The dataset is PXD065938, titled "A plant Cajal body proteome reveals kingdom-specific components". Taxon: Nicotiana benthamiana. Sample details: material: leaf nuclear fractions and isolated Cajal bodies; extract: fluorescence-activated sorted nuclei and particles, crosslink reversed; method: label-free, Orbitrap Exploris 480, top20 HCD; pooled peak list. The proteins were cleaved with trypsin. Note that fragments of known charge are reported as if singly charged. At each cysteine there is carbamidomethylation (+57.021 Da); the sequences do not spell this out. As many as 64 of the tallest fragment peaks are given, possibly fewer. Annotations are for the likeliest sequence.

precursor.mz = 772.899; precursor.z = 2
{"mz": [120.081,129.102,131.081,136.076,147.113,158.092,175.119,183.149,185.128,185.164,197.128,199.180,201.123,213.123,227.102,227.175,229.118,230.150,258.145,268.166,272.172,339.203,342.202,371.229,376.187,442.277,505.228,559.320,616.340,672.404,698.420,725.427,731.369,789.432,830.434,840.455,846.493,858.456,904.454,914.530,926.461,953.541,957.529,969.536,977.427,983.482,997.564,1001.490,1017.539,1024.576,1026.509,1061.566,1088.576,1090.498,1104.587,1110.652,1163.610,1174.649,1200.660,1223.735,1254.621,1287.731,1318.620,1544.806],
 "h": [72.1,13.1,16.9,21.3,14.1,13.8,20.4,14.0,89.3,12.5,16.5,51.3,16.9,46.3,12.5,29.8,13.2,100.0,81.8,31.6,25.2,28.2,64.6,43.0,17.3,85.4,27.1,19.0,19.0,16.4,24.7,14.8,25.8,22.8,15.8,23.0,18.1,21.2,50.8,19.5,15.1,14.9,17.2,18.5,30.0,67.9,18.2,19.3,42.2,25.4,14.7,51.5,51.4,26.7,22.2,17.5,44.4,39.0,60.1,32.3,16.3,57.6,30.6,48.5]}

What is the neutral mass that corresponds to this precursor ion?
It is 1543.783 Da, since (m/z − 1.00728) × 2 gives that value.

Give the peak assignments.
147.11 y1 +K
977.43 y7
1318.62 y10 +DIL
227.18 b2 +LL
342.20 b3 +D
1088.58 b9
129.10 y1-H2O
1026.51 y8-CH4SO
1254.62 y10-CH4SO
199.18 a2
136.08 immonium Y

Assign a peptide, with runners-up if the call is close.
LLDILEDYLM[Oxidation]YK
Certainty: 0.99
Not ruled out: none close

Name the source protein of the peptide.
Chromatin-remodeling complex ATPase chain isoform X1 (LOC104248296, A0A1U7YFE6, Nicotiana sylvestris), residues 515 to 526 (not unique: other genes encoding it, 1).

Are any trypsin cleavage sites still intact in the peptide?
There are none.